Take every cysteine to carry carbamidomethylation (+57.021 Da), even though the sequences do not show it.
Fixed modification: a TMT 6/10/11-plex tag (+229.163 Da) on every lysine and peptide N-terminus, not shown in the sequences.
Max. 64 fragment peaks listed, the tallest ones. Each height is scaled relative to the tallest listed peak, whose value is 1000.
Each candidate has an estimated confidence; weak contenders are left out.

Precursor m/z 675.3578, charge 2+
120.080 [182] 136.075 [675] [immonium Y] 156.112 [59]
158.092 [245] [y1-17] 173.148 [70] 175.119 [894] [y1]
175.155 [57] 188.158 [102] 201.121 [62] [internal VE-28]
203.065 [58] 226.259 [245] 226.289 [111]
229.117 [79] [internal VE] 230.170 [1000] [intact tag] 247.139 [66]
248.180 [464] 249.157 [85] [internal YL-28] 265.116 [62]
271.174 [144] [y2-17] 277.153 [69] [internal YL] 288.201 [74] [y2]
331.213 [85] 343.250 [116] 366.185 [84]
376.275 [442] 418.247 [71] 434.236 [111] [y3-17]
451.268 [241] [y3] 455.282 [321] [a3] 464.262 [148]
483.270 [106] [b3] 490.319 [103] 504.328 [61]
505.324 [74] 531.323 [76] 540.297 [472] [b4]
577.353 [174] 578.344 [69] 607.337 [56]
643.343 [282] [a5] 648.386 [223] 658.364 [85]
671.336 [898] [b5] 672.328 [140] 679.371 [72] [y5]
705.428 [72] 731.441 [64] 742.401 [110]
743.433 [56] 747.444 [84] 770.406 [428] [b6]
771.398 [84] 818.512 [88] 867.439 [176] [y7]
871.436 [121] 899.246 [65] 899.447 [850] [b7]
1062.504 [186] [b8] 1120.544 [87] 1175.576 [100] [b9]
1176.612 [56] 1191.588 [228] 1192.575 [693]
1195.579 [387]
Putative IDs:
1. D[-18.0106]GVGMVEYLR | 85%
2. other | 15%
Theoretical neutral mass: 1348.7012 Da; Matched intensity: 57%; Bonds covered: 7 of 9; Source protein: Serine/arginine-rich splicing factor 9 (SRSF9, Q13242); Measured neutral mass: 1348.701 Da; Order not shown by the fragments: D1-V3

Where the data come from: Sample species: Homo sapiens. Peptides were produced with trypsin as the protease. Acquisition details: instrument Orbitrap Fusion, fragmentation HCD.